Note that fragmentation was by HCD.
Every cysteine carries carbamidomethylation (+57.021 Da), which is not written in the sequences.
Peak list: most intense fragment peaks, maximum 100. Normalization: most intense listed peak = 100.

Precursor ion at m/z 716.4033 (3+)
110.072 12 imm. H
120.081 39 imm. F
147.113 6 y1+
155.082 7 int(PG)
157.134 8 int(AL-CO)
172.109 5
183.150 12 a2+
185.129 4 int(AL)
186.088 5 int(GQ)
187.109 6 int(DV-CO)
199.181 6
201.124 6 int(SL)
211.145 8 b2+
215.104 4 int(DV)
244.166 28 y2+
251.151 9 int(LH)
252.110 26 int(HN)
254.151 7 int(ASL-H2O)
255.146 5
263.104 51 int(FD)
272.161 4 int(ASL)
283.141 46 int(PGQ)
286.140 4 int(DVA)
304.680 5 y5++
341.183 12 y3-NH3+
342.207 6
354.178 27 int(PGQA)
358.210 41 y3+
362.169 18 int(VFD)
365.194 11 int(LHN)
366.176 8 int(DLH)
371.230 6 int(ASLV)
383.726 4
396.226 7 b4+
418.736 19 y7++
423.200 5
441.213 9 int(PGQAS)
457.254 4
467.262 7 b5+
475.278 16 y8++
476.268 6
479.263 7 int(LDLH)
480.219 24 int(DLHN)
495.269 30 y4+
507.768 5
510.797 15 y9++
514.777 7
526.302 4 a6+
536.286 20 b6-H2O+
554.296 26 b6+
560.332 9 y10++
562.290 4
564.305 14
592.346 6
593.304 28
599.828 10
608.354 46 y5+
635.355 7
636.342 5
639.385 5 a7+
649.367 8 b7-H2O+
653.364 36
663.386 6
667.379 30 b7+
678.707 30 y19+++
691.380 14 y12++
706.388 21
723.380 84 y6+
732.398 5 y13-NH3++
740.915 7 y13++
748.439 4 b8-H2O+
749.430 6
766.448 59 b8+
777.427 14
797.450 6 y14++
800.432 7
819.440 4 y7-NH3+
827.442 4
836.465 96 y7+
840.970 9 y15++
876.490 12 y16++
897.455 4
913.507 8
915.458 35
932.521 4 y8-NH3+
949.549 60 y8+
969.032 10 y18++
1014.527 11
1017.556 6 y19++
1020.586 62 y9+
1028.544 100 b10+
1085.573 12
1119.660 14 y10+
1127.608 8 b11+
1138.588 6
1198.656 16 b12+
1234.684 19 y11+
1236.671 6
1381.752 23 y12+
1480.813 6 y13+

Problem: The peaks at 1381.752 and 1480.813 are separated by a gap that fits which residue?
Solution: With a residue mass of 99.068, valine (V) matches the gap of 99.061.

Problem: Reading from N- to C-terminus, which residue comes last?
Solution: Residue: lysine (K).

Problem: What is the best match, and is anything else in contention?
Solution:
1) IPGQASLVFDVALLDLHNPK	near certain, 99%